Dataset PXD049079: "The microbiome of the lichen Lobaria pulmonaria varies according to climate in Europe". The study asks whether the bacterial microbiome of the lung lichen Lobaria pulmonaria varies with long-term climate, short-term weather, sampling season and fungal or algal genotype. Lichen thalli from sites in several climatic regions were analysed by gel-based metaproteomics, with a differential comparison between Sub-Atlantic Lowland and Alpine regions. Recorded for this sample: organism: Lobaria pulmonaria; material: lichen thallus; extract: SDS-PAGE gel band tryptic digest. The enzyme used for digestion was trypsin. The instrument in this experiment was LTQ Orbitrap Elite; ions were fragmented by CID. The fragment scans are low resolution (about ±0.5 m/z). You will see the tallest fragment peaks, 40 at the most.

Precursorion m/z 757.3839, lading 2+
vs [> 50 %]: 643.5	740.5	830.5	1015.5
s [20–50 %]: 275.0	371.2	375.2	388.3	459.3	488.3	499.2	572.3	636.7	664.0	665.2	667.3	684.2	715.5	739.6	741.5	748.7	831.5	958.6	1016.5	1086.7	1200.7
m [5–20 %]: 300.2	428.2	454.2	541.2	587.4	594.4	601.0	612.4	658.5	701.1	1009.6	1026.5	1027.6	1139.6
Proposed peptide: IAENAGQN[+0.9840]GAVIAER, almost certain, 99%
Chemical formula: C62H104N20O24 | Theoretical neutral mass: 1512.7532 Da | Mass error: +0.0 ppm | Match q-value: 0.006 | Measured neutral mass: 1512.753 Da
Annotated peaks: 375.2 (y3+); 488.3 (y4+); 587.4 (y5+); 658.5 (y6+); 715.5 (y7+); 830.5 (y8+); 958.6 (y9+); 1015.5 (y10+); 1086.7 (y11+); 1200.7 (y12+); 601.0 (y12++); 701.1 (y14++); 428.2 (b4+); 499.2 (b5+); 684.2 (b7+); 1026.5 (b11+); 1139.6 (b12+); 667.3 (b7-NH3+); 1009.6 (b11-NH3+); 748.7 (p-H2O++); 831.5 (y8+ 13C); 1016.5 (y10+ 13C); 1027.6 (b11+ 13C)